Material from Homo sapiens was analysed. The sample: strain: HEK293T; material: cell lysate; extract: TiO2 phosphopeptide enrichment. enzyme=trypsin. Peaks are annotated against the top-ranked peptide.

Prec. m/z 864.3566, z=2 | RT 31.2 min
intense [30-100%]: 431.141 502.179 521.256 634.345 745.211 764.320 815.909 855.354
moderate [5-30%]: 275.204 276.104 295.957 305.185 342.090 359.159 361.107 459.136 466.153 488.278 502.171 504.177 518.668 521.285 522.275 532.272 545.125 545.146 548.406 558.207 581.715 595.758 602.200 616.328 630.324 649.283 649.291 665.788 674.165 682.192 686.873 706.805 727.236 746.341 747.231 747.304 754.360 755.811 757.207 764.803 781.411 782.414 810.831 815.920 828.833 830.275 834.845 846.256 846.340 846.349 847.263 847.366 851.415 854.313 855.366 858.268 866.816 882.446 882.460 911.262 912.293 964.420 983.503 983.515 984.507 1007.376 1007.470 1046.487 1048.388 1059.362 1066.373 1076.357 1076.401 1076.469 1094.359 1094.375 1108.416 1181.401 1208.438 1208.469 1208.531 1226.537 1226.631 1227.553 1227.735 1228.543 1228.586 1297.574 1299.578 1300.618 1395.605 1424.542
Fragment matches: 305.19 [y(3)]; 431.14 [b(4)]; 502.18 [b(5)]; 521.26 [y(5)]; 616.33 [y(6)-H2O]; 634.35 [y(6)]; 649.29 [y(11)++]; 706.81 [y(12)++]; 745.21 [b(6)]; 755.81 [y(13)-NH3++]; 764.32 [y(13)++]; 781.41 [y(7)]; 828.83 [y(14)++]; 846.26 [b(7)]; 847.26 [b(7) isotope]; 855.35 [parent-H2O++]; 882.46 [y(8)]; 983.50 [y(9)]; 1066.37 [a(9)]; 1076.36 [b(9)-H2O]; 1094.38 [b(9)]; 1208.53 [y(10)-H2O]; 1226.54 [y(10)]; 1297.57 [y(11)]
Candidate sequences:
#1 AEDDAY[+79.9663]TTFISETGK - 99%
Modified residues: phosphorylation on Y6 | Precursor mass error: +0.7 ppm | Share of listed intensity explained: 38% | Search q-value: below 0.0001 | Source protein: Nucleus accumbens-associated protein 1 (NACC1, Q96RE7) | Location: 484-498 | Protein's organism: Homo sapiens | Order not fixed by the main ion series: S11-E12, T13-K15